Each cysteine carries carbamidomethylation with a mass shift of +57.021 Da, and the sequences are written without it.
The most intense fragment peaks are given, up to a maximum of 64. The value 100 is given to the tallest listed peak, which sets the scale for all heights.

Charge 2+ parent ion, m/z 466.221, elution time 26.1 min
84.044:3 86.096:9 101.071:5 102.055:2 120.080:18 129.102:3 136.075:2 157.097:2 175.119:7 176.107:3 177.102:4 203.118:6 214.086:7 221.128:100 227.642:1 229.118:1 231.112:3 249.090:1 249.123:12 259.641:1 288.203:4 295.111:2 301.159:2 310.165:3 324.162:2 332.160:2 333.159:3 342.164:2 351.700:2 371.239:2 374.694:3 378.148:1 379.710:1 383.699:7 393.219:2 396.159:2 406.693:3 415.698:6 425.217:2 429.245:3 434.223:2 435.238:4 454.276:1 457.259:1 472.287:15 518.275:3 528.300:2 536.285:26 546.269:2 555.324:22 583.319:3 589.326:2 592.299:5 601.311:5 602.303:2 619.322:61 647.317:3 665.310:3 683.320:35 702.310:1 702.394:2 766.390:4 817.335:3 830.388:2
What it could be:
  TFM[Oxidation]TM[Oxidation]IR [near certain]
Modifications: oxidation on M3 and oxidation on M5; Elemental formula: C39H66N10O12S2; Explained intensity: 76%; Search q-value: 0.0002; Stretches of unproven order: none
What each peak is: {"imm. L/I": 86.096, "imm. F": 120.080, "y1": 175.119, "a2": 221.128, "b2-H2O": 231.112, "int. M[Oxidation]T": 249.090, "b2": 249.123, "y4-H2O++": 259.641, "y2": 288.203, "int. FM[Oxidation]": 295.111, "y5-CH4SO++": 310.165, "b3-CH4SO": 332.160, "y5-H2O++": 333.159, "y5++": 342.164, "y3-CH4SO": 371.239, "b3-H2O": 378.148, "y6-CH4SO++": 383.699, "b3": 396.159, "y6-H2O++": 406.693, "y6++": 415.698, "p-CH4SO++": 434.223, "y3": 435.238, "y4-CH4SO": 472.287, "y4-H2O": 518.275, "y4": 536.285, "y5-CH4SO": 619.322, "y5-H2O": 665.310, "y5": 683.320, "y6-CH4SO": 766.390, "y6": 830.388}

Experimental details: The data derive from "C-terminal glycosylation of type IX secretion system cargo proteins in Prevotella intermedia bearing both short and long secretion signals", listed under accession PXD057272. Taxonomy: Prevotella intermedia ATCC 25611 = DSM 20706. The study characterises C-terminal glycosylation and signal cleavage of type IX secretion system cargo proteins in Prevotella intermedia, which carry short or long C-terminal signal domains. Membrane and outer membrane vesicle fractions were partially deglycosylated, separated by SDS-PAGE into gel segments and analysed by LC-MS/MS; culture fluid proteins below 10 kDa were analysed to locate cleavage sites. Recorded for this sample: strain: ATCC 25611; medium: brain-heart infusion and tryptic soy broth with hemin, vitamin K and cysteine; time: 24 h growth. The protease used was trypsin. Acquisition: HCD on Orbitrap Fusion Lumos.